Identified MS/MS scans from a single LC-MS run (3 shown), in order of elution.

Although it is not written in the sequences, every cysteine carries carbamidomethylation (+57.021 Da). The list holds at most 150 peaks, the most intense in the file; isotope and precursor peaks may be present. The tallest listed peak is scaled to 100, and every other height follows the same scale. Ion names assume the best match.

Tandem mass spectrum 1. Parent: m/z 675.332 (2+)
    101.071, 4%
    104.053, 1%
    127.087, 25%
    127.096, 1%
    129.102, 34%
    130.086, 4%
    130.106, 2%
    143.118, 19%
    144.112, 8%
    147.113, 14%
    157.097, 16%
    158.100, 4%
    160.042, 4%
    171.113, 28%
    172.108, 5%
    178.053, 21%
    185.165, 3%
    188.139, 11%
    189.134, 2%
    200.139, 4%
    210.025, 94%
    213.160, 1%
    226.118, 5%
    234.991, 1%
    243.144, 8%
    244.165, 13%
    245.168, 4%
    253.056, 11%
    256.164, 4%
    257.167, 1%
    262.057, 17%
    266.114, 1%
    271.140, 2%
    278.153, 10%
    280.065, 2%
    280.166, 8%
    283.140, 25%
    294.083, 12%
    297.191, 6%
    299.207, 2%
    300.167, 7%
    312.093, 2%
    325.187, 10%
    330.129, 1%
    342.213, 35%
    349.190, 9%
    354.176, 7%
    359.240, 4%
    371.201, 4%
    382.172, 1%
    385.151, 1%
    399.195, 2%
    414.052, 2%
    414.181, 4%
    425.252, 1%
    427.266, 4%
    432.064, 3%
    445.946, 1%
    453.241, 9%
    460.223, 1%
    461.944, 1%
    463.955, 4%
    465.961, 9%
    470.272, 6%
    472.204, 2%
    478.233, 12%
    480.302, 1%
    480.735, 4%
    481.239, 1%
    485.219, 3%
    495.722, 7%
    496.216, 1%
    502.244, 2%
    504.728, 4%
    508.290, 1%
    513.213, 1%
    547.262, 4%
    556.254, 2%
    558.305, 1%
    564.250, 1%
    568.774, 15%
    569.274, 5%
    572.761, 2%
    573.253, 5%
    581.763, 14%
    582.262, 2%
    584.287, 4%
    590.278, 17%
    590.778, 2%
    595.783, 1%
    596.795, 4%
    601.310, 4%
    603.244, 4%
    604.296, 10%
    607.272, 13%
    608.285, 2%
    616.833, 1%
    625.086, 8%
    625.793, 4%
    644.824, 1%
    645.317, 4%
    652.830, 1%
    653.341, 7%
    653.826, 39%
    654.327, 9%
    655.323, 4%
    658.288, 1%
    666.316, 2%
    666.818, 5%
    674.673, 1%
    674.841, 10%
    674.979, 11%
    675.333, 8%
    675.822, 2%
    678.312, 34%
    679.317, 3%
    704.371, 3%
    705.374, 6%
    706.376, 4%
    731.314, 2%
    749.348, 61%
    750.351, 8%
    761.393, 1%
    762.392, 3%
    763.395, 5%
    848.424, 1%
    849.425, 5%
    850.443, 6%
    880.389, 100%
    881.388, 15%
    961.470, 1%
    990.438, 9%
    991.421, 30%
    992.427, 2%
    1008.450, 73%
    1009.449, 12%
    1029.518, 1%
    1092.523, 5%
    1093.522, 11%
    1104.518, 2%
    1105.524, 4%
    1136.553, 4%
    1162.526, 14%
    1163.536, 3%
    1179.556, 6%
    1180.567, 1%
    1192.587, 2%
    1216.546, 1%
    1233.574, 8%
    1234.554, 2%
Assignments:
* 147.113 = y1
* 278.153 = y2
* 349.190 = y3
* 478.233 = y4
* 607.272 = y5
* 678.312 = y6
* 749.348 = y7
* 880.389 = y8
* 1008.450 = y9
* 504.728 = y9++
* 1179.556 = y10
* 590.278 = y10++
* 625.793 = y11++
* 171.113 = b2
* 342.213 = b3
* 470.272 = b4
* 601.310 = b5
* 129.102 = y1-H2O
* 130.086 = y1-NH3
* 460.223 = y4-H2O
* 990.438 = y9-H2O
* 991.421 = y9-NH3
* 495.722 = y9-H2O++
* 496.216 = y9-NH3++
* 1162.526 = y10-NH3
* 581.763 = y10-NH3++
* 325.187 = b3-NH3
* 453.241 = b4-NH3
* 584.287 = b5-NH3
* 143.118 = a2
* 666.818 = precursor-NH3++
* 675.333 = precursor++
* 243.144 = AK[Carbamyl] internal
* 300.167 = K[Carbamyl]Q internal
* 330.129 = AEE internal
* 371.201 = AK[Carbamyl]Q internal
* 502.244 = AK[Carbamyl]QM internal
* 101.071 = immonium Q
* 104.053 = immonium M
* 130.106 = y1-H2O iso1
* 582.262 = y10-NH3++ iso1
* 590.778 = y10++ iso1
* 679.317 = y6 iso1
* 750.351 = y7 iso1
* 881.388 = y8 iso1
* 992.427 = y9-NH3 iso1
* 1009.449 = y9 iso1
* 1163.536 = y10-NH3 iso1
* 1180.567 = y10 iso1
What it could be:
- VAK[Carbamyl]QMAAEEAMK, probability 0.90
Mods: carbamylation on K3; Matched intensity: 52%; Protein: Double-stranded RNA-specific adenosine deaminase (ADAR, P55265); Residues: 667-678; Measured neutral mass: 1348.649 Da; Order not fixed by the main ion series: none

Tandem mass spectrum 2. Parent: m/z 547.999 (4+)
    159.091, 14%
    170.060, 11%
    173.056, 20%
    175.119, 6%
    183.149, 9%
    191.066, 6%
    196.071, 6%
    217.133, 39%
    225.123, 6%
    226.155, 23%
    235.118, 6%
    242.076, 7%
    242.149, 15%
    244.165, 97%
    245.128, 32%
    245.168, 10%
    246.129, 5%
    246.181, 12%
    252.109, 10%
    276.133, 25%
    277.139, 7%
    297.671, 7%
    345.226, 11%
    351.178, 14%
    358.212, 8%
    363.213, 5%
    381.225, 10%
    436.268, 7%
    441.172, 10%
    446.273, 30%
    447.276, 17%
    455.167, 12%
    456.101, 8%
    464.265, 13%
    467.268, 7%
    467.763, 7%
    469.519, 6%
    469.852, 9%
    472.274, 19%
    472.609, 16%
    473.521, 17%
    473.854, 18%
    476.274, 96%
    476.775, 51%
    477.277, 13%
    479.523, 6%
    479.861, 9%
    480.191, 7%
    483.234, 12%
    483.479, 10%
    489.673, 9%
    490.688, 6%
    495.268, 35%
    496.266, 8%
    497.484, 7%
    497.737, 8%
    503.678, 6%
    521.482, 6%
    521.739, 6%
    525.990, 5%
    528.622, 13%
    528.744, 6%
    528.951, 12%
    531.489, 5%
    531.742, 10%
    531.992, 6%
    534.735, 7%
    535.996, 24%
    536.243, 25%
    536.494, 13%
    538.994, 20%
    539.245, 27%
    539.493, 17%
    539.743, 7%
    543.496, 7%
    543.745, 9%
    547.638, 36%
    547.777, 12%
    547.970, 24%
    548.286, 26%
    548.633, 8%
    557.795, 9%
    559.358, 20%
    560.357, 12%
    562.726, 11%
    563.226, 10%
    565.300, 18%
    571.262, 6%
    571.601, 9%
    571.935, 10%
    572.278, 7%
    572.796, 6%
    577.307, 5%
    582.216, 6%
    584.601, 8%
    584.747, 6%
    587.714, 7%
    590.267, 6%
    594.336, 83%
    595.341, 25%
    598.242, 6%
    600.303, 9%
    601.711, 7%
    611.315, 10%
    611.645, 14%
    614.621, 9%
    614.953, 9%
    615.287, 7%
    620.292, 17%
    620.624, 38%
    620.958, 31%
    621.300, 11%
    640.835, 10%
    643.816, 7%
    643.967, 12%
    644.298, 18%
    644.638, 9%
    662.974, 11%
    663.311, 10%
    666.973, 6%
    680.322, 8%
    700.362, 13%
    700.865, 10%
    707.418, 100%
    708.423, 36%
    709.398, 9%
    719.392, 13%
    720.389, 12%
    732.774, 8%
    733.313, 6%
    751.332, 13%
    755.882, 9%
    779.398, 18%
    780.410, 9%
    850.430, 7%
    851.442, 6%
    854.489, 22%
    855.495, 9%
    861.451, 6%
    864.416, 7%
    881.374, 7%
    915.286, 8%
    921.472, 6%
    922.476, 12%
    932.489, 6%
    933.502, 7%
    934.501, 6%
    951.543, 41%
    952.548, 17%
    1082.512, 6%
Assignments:
* 244.165 = y2
* 381.225 = y3
* 495.268 = y4
* 594.336 = y5
* 297.671 = y5++
* 707.418 = y6
* 854.489 = y7
* 951.543 = y8
* 476.274 = y8++
* 472.274 = y12+++
* 571.262 = y14+++
* 620.292 = y15+++
* 643.967 = y16+++
* 173.056 = b2
* 226.155 = y2-H2O
* 363.213 = y3-H2O
* 577.307 = y5-NH3
* 467.763 = y8-NH3++
* 242.076 = b3-H2O
* 732.774 = b13-H2O++
* 543.496 = precursor-H2O++++
* 543.745 = precursor-NH3++++
* 351.178 = VNH internal
* 358.212 = PFI internal
* 464.265 = IVNH internal
* 245.168 = y2 iso1
* 472.609 = y12+++ iso1
* 476.775 = y8++ iso1
* 477.277 = y8++ iso2
* 571.601 = y14+++ iso1
* 571.935 = y14+++ iso2
* 595.341 = y5 iso1
* 644.298 = y16+++ iso1
* 644.638 = y16+++ iso2
* 708.423 = y6 iso1
* 855.495 = y7 iso1
* 952.548 = y8 iso1
What it could be:
- DGSAFEDGLRHPFIVNHPK, carrying an iron(III) ion in place of three protons (+52.911 Da) at an undetermined site, probability 0.90
Protein: Double-stranded RNA-specific adenosine deaminase (ADAR, P55265); Residues: 1087-1105; Measured neutral mass: 2187.967 Da

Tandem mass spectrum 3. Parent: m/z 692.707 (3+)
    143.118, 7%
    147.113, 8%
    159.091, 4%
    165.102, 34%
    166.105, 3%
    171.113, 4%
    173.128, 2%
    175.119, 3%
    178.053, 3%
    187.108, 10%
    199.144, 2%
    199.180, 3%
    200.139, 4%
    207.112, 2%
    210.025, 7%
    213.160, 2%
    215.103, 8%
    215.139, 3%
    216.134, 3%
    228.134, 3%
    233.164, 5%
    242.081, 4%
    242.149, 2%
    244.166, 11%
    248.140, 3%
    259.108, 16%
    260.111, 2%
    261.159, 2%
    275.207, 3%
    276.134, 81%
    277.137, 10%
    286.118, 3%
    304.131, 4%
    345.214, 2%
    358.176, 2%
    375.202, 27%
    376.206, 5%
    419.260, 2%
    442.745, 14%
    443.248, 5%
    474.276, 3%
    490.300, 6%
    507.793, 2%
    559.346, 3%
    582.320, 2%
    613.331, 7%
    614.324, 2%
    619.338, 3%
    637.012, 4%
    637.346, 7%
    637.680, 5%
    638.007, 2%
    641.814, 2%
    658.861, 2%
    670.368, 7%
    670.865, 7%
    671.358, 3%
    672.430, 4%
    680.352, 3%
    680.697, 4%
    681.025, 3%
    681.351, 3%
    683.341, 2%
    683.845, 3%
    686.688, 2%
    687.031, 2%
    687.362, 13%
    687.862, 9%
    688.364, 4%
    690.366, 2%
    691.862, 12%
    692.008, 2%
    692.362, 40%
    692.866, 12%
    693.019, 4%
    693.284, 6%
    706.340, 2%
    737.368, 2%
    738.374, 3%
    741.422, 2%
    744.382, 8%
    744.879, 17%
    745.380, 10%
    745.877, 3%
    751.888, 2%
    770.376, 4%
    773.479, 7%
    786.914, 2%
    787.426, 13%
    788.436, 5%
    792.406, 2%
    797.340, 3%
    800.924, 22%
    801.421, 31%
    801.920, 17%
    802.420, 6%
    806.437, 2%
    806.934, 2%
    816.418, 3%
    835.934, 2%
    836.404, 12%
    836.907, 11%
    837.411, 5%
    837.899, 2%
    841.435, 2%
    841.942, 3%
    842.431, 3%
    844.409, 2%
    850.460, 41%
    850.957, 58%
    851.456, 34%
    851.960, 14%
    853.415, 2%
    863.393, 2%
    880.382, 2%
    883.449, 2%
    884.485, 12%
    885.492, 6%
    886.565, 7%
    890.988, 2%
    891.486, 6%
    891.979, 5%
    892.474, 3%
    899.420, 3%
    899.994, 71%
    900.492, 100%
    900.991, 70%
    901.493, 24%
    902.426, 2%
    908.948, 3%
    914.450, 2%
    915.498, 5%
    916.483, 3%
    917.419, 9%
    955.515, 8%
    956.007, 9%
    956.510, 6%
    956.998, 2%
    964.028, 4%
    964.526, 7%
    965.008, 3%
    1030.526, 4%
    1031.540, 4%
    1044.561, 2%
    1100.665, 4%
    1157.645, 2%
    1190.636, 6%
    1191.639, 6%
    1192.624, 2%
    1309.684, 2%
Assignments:
* 147.113 = y1
* 275.207 = y2
* 419.260 = y4
* 490.300 = y5
* 619.338 = y6
* 787.426 = y8
* 884.485 = y9
* 442.745 = y9++
* 687.362 = y13++
* 744.382 = y14++
* 800.924 = y15++
* 850.460 = y16++
* 899.994 = y17++
* 964.028 = y18++
* 276.134 = b2
* 375.202 = b3
* 474.276 = b4
* 1190.636 = b10
* 345.214 = y3-NH3
* 792.406 = y15-NH3++
* 841.942 = y16-NH3++
* 890.988 = y17-H2O++
* 891.486 = y17-NH3++
* 259.108 = b2-NH3
* 358.176 = b3-NH3
* 248.140 = a2
* 199.144 = VV internal
* 200.139 = QV-CO internal
* 213.160 = VI internal
* 216.134 = SK internal
* 228.134 = QV internal
* 260.111 = b2-NH3 iso1
* 277.137 = b2 iso1
* 376.206 = b3 iso1
* 443.248 = y9++ iso1
* 687.862 = y13++ iso1
* 688.364 = y13++ iso2
* 744.879 = y14++ iso1
* 745.380 = y14++ iso2
* 745.877 = y14++ iso3
* 788.436 = y8 iso1
* 801.421 = y15++ iso1
* 801.920 = y15++ iso2
* 802.420 = y15++ iso3
* 850.957 = y16++ iso1
* 851.456 = y16++ iso2
* 851.960 = y16++ iso3
* 885.492 = y9 iso1
* 900.492 = y17++ iso1
* 900.991 = y17++ iso2
* 901.493 = y17++ iso3
* 964.526 = y18++ iso1
* 1191.639 = b10 iso1
What it could be:
- FQVVINGREFPPAEAGSKK selected as M+2, probability 0.95
Mods: none; Matched intensity: 65%; Protein: Double-stranded RNA-specific adenosine deaminase (ADAR, P55265); Residues: 537-555; Measured neutral mass: 2075.099 Da (M+2 peak); Order not fixed by the main ion series: G7-F10, P12-A13, G16-S17

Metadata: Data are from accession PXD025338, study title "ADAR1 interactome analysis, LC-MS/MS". Taxon: Homo sapiens. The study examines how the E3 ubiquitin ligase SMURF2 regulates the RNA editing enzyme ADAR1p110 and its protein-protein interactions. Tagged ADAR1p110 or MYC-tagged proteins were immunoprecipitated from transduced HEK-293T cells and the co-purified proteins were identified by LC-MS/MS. Experimental condition: strain: HEK-293T; material: cells. enzyme=trypsin. Instrument used: Q Exactive. Fragmentation used: HCD.